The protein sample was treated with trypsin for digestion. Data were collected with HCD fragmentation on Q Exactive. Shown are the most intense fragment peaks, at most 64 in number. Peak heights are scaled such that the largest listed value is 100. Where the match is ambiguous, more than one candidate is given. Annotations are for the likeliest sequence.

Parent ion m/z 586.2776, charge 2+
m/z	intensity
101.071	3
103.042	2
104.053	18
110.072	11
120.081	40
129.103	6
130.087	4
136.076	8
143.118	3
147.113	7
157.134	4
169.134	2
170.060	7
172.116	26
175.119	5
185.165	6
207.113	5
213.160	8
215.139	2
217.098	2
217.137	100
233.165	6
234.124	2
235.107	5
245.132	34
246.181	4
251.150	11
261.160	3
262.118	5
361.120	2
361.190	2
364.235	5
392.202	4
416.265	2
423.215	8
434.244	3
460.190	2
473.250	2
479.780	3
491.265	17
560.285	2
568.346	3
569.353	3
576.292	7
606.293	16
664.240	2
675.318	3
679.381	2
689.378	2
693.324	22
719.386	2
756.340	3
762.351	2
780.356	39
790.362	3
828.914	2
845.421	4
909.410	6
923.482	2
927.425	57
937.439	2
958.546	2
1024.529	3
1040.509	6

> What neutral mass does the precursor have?
In daltons, 1170.541, from (m/z − 1.00728) × 2.

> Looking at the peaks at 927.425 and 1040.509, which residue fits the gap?
Spacing 113.084 -> leucine or isoleucine (L/I), residue mass 113.084.

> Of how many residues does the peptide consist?
It has 11 residues.

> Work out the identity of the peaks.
[(217.137, "a2+"), (927.425, "y9+"), (120.081, "imm. F"), (780.356, "y8+"), (245.132, "b2+"), (693.324, "y7+"), (104.053, "imm. M"), (491.265, "y5+"), (606.293, "y6+"), (147.113, "y1+"), (909.410, "y9-H2O+"), (233.165, "internal LF-CO"), (1040.509, "y10+"), (129.103, "y1-H2O+"), (207.113, "internal FS-CO"), (235.107, "internal FS"), (246.181, "y2+"), (130.087, "y1-NH3+"), (392.202, "b3+"), (261.160, "internal LF"), (434.244, "y4+"), (675.318, "y7-H2O+"), (762.351, "y8-H2O+"), (361.120, "internal N[+0.9840]GGM"), (217.098, "internal FS-H2O")]

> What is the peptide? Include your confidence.
1) MLFSSN[+0.9840]GGMVK: 99%

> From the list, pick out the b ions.
b2 and b3.